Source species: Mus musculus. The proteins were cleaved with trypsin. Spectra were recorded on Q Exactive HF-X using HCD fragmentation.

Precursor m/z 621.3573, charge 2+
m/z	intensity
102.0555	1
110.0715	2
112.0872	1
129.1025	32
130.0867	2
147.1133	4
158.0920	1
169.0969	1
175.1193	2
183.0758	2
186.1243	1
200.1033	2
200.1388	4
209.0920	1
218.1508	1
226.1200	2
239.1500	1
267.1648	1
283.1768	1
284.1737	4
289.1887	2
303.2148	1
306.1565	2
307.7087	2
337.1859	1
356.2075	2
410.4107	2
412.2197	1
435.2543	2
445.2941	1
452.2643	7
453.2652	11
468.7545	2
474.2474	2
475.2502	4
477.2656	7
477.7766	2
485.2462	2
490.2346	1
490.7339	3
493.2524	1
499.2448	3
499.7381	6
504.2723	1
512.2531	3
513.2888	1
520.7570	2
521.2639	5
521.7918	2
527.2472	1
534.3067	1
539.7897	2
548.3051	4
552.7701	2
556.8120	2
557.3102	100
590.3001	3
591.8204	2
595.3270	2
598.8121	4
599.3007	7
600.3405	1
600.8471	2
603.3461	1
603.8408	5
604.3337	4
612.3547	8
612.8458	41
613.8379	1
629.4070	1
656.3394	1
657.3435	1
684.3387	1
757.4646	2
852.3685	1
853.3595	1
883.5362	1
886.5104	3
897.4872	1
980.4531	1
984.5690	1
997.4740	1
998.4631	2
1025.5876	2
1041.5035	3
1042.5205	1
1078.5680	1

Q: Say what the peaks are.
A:
- p-NH3++, 612.8458
- y1-H2O+, 129.1025
- p-H2O++, 612.3547
- b8++, 477.2656
- y2-H2O+, 200.1388
- b10++, 548.3051
- y1+, 147.1133
- y8+, 886.5104
- b2+, 200.1033
- y7+, 757.4646
- y3+, 289.1887
- b3+, 356.2075
- y1-NH3+, 130.0867
- b10-NH3++, 539.7897
- b4+, 485.2462
- b2-NH3+, 183.0758
- b8-NH3++, 468.7545
- y9-NH3+, 1025.5876
- y8-NH3++, 435.2543
- b9-NH3++, 504.2723
- y6+, 629.4070
- b6+, 684.3387
- imm. E, 102.0555
- y9-NH3++, 513.2888
- b10-NH3+, 1078.5680
- y2+, 218.1508
- imm. R-NH3, 112.0872
- y4+, 445.2941

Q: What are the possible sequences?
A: {"AQREQAIRAAK": "99%"}

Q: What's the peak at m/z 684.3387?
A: Assignment for m/z 684.3387: b6+, i.e. the first 6 residues (AQREQA), charge 1+.